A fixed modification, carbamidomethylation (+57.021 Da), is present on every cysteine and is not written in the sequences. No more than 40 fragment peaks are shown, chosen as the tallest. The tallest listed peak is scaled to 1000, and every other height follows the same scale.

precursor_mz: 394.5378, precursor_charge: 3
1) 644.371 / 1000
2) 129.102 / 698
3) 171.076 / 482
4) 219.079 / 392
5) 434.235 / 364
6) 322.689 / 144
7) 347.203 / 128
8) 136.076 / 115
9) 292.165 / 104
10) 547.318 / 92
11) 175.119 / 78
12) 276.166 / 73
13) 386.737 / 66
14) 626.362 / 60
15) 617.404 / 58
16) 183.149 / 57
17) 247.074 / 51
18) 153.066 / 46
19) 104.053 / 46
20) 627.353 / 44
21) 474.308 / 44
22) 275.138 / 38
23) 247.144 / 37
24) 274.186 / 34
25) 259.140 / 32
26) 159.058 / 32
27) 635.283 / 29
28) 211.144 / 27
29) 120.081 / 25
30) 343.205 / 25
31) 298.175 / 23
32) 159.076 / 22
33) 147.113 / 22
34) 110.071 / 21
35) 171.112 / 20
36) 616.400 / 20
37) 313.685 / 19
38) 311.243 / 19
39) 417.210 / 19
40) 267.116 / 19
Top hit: DMYKPLSATR - 99%
Calculated monoisotopic mass: 1180.5910 Da; Precursor error: +0.4 ppm; Share of listed intensity explained: 64%; Bond coverage: 8 of 9
Matched peaks:
104.053 immonium M
136.076 immonium Y
159.076 int. SA
175.119 y1
183.149 int. PL-CO
211.144 int. PL
219.079 a2
247.074 b2
259.140 y2-NH3
276.166 y2
292.165 int. YK
298.175 int. PLS
313.685 y6-H2O²⁺
322.689 y6²⁺
347.203 y3
386.737 y7²⁺
417.210 y4-NH3
434.235 y4
547.318 y5
626.362 y6-H2O
635.283 b5
644.371 y6

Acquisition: Experimental condition: run type: standard; material: synthetic tryptic peptide pool. How were the spectra acquired? On Orbitrap Fusion ETD, using HCD. The sample consists of synthetic peptides.